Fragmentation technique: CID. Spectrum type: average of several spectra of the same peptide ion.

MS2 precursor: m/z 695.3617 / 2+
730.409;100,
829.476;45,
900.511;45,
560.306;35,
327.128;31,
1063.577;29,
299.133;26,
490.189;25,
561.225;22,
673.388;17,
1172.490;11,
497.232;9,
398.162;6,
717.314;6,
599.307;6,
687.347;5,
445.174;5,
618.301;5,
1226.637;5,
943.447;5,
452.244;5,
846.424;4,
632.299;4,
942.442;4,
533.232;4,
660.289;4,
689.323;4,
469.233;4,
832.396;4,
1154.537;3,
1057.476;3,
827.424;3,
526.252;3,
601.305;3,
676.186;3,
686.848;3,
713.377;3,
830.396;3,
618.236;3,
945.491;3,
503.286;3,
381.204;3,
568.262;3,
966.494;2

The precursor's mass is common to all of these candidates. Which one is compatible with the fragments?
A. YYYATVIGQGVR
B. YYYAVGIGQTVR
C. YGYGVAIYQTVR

Selected: B, YYYAVGIGQTVR.

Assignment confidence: confident
Annotation: 299.133 (a2+); 327.128 (b2+); 398.162 (int YYA); 490.189 (b3+); 497.232 (int YYAV); 503.286 (y4+); 533.232 (a4+); 560.306 (y5+); 561.225 (b4+); 632.299 (a5+); 660.289 (b5+); 673.388 (y6+); 689.323 (a6+); 713.377 (y7-NH3+); 717.314 (b6+); 730.409 (y7+); 829.476 (y8+); 830.396 (b7+); 900.511 (y9+); 1063.577 (y10+); 1226.637 (y11+)